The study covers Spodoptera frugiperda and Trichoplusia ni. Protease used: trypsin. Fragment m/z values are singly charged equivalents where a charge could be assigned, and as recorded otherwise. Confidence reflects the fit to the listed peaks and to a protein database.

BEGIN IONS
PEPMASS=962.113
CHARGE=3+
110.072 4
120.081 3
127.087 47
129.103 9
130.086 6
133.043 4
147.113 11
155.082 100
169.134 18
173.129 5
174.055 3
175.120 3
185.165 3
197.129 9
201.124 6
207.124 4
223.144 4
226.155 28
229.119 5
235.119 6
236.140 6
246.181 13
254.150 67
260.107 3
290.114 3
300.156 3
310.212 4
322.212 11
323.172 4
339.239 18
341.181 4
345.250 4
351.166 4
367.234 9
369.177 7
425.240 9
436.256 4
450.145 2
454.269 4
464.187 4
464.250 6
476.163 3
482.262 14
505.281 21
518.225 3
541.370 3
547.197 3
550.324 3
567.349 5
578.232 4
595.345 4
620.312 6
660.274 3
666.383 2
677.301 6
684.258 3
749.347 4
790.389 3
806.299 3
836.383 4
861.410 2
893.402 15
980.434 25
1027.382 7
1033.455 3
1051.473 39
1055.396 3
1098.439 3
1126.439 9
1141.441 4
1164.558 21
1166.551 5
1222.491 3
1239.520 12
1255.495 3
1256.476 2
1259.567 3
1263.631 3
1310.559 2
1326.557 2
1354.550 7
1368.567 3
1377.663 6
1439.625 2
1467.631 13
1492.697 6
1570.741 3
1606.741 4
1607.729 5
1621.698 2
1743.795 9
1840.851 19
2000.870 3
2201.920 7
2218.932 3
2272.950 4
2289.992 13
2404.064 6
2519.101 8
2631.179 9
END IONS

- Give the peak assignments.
  110.072 (immonium H); 127.087 (a2); 129.103 (y1-18); 130.086 (y1-17); 133.043 (immonium C(cam)); 147.113 (y1); 155.082 (b2); 169.134 (internal PV-28); 173.129 (y3^2); 197.129 (internal PV); 201.124 (internal LD-28); 207.124 (internal PH-28); 226.155 (a3); 229.119 (internal LD); 235.119 (internal PH); 236.140 (b3-18); 246.181 (y2); 254.150 (b3); 260.107 (internal C[Carbamidomethyl]V); 290.114 (internal AW[Dioxidation]); 300.156 (internal DIA); 310.212 (internal PVL); 339.239 (a4); 345.250 (y3); 367.234 (b4); 425.240 (internal PVLD); 450.145 (internal AW[Dioxidation]C[Carbamidomethyl]); 454.269 (a5); 464.187 (internal PHND); 464.250 (b5-18); 476.163 (internal W[Dioxidation]C[Carbamidomethyl]P); 482.262 (b5); 505.281 (y4); 518.225 (internal DIAW[Dioxidation]); 547.197 (internal AW[Dioxidation]C[Carbamidomethyl]P); 567.349 (a6); 578.232 (internal PHNDN); 595.345 (b6); 620.312 (y5); 666.383 (b7); 677.301 (internal PHNDNV); 749.347 (y6); 836.383 (y7); 893.402 (y8); 980.434 (y9); 1033.455 (y10-18); 1051.473 (y10); 1164.558 (y11); 1263.631 (y12); 1377.663 (y13); 1492.697 (y14); 1606.741 (y15); 1621.698 (b14); 1743.795 (y16); 1840.851 (y17); 2000.870 (y18); 2201.920 (y19-17); 2218.932 (y19); 2272.950 (y20-17); 2289.992 (y20); 2631.179 (y23)

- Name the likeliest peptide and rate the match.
  GPVLDIAW[Dioxidation]C[Carbamidomethyl]PHNDNVIASGSEDC[Carbamidomethyl]VVK (confidence 0.90)

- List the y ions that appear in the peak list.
  y1, y2, y3, y4, y5, y6, y7, y8, y9, y10, y11, y12, y13, y14, y15, y16, y17, y18, y19, y20 and y23.

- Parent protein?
  Coronin (LOC118275221, A0A9R0EXD6, Spodoptera frugiperda), residues 141 to 166 (not unique: other genes encoding it, 1).

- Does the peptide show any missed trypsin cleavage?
  Missed cleavages: none.

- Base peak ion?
  Peak m/z 155.082 -> b2: the first 2 residues (GP), charge 1+.